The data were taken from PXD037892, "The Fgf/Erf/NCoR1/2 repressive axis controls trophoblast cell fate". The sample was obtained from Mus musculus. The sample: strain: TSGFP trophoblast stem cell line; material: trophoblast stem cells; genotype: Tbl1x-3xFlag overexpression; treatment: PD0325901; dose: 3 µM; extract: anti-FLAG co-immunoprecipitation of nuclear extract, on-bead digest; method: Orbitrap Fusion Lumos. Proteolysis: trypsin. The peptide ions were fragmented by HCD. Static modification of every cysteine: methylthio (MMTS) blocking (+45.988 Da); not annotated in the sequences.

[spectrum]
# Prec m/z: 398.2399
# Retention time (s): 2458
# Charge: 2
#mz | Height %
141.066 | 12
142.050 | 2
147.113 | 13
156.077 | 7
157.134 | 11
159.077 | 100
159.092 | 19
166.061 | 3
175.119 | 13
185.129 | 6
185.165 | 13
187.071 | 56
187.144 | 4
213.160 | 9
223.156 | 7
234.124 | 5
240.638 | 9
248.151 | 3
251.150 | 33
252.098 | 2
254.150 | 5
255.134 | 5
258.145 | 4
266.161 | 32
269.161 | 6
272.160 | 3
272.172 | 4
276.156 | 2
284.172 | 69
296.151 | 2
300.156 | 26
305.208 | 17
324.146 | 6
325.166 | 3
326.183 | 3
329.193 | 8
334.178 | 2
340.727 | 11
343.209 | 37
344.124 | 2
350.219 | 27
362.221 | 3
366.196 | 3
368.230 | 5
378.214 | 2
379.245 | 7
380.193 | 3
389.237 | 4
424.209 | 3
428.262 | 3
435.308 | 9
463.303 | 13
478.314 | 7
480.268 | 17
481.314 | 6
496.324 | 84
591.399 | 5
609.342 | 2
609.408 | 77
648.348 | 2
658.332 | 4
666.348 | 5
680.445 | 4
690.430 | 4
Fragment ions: y1 147.113 | y2 284.172 | y4 496.324 | y5 609.408 | y5++ 305.208 | y6 680.445 | y6++ 340.727 | b2 187.071 | b3 300.156 | y2-H2O 266.161 | y3-H2O 379.245 | y4-H2O 478.314 | a2 159.077 | a3 272.160 | p-H2O++ 389.237 | int AL-CO 157.134 | int AL 185.129 | int LV-CO 185.165 | int LV 213.160 | int LH-CO 223.156 | int LH 251.150 | int VLH 350.219 | int LVLH 463.303
Suggested sequence: DALVLHK - good
Modifications: none
Theoretical neutral mass: 794.4650 Da
Precursor error: +0.3 ppm
Matched intensity: 72%
Bond coverage: 5 of 6
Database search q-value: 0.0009
Taxon: Mus musculus
Measured neutral mass: 794.465 Da